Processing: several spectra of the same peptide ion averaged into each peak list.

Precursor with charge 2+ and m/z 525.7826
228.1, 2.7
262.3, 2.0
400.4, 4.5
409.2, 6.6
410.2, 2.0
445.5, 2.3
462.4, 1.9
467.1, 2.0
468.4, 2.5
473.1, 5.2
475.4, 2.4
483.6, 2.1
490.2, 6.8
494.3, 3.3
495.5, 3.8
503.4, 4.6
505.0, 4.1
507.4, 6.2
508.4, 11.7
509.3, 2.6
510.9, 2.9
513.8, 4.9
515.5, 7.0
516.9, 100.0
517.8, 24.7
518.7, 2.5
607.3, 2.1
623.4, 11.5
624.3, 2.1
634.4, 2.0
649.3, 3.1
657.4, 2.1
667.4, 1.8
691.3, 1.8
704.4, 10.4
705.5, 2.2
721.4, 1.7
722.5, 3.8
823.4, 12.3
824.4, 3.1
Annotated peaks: p-H2O(2+) (516.9), y7 (823.4), y4 (508.4), y5 (623.4), y6-H2O (704.4), y3 (409.2), y6 (722.5), y7 13C (824.4), b2 (228.1), y4 13C (509.3), y2 (262.3)
Shortlist:
1) LNTVDVFSR	99%
Cleavages seen: 6 of 8
Source protein: Brefeldin A resistance protein (bfr1, P41820)
Protein's organism: Schizosaccharomyces pombe
Order taken from the database: L1-N2, S8-R9

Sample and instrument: Material from Schizosaccharomyces pombe was analysed. Fragmentation mode: CID. MS2 resolution: low (0.5 m/z tolerance).